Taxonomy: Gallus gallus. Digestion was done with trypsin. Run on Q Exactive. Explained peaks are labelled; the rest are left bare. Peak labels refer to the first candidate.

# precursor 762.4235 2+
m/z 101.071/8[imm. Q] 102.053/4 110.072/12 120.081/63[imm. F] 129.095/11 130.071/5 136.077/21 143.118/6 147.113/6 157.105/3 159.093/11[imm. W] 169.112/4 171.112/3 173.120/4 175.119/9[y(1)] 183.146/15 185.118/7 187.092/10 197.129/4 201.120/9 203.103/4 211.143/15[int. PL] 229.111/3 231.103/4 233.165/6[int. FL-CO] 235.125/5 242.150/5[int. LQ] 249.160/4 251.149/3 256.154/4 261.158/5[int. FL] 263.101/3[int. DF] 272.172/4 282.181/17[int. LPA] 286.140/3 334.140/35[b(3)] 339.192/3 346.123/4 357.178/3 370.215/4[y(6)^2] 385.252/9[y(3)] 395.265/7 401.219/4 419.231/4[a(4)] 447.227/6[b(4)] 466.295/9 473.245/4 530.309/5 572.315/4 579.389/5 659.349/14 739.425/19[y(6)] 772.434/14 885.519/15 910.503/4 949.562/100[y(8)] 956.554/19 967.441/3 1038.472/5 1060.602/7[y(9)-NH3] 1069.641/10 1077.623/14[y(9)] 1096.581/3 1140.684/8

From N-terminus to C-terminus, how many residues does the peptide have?
A total of 13 residues.

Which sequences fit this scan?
{"ADFLQPLPAWPIR": 0.99}

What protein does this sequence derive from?
Lysosomal Pro-X carboxypeptidase (PRCP, A0A1D5PVG8), residues 286 to 298.

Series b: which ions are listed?
b3 and b4.